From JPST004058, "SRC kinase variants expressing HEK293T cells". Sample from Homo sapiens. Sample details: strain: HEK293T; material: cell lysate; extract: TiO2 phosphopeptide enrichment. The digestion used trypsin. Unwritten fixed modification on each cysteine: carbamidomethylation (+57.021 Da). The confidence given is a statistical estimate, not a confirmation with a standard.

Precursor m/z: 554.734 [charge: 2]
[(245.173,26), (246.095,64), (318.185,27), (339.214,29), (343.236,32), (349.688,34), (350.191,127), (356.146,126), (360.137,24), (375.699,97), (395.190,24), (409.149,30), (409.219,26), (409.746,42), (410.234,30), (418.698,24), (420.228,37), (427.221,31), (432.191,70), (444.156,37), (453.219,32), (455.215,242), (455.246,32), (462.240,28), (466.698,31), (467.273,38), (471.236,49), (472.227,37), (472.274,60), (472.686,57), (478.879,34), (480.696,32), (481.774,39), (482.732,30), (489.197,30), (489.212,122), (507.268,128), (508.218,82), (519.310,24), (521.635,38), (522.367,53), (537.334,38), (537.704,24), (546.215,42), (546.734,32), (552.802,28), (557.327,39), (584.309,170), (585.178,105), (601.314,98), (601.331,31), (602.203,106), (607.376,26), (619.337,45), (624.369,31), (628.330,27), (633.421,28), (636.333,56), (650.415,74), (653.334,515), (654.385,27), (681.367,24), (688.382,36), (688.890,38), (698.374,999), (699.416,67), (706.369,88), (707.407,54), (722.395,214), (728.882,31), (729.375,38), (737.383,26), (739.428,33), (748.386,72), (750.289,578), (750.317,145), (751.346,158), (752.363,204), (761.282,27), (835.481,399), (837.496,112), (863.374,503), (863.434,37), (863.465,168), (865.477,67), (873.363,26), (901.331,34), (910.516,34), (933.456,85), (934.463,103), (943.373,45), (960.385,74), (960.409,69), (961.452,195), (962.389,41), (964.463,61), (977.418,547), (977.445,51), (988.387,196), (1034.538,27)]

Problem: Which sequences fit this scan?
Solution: MNLY(ph)SLCK, 99%

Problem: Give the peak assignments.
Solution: y3 = 420.228; y6^2 = 432.191; int LY(ph)S = 444.156; y7-NH3^2 = 480.696; y7^2 = 489.212; precursor-NH3^2 = 546.215; b4-NH3 = 585.178; b4 = 602.203; y5 = 750.289; y6 = 863.374; y7-NH3 = 960.385; y7 = 977.418

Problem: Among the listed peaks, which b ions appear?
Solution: b4.